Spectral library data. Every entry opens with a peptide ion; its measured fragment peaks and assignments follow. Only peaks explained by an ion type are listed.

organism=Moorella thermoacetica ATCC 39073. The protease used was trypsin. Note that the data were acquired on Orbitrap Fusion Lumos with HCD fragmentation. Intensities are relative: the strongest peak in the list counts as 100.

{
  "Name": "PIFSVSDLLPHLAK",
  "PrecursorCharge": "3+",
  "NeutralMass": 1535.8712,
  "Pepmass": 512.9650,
  "masses": [110.071, 120.081, 129.103, 130.086, 147.113, 183.149, 200.140, 201.123, 211.144, 233.165, 235.120, 261.159, 283.176, 331.236, 348.202, 358.214, 419.241, 427.233, 445.246, 468.301, 526.303, 565.346, 678.432, 728.358, 746.370, 791.519, 859.453, 906.540, 993.569],
  "heights": [8, 32, 12, 6, 10, 51, 10, 8, 24, 29, 27, 8, 22, 12, 11, 10, 13, 7, 8, 11, 8, 100, 17, 6, 38, 8, 8, 7, 24],
  "ion": ["immonium H", "immonium F", "y1-H2O", "y1-NH3", "y1", "a2", "y2-H2O", "y2-NH3", "b2", "internal IF-CO", "internal PH", "internal IF", "y5^2", "y3", "internal LPH", "b3", "internal PHLA", "b4-H2O", "b4", "y4", "b5-H2O", "y5", "y6", "b7-H2O", "b7", "y7", "b8", "y8", "y9"]
}
Confidence: 99%

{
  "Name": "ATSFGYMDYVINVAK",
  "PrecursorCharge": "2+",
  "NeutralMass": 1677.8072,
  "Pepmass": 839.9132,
  "masses": [120.081, 129.103, 136.076, 147.114, 155.082, 173.094, 200.141, 218.150, 242.116, 292.131, 431.262, 544.346, 806.484, 921.507, 1052.544, 1215.607, 1272.625],
  "heights": [73, 40, 100, 35, 27, 22, 23, 45, 64, 35, 67, 46, 23, 54, 66, 24, 49],
  "ion": ["immonium F", "y1-H2O", "immonium Y", "y1", "b2-H2O", "b2", "y2-H2O", "y2", "b3-H2O", "internal SFG", "y4", "y5", "y7", "y8", "y9", "y10", "y11"]
}
Confidence: 99%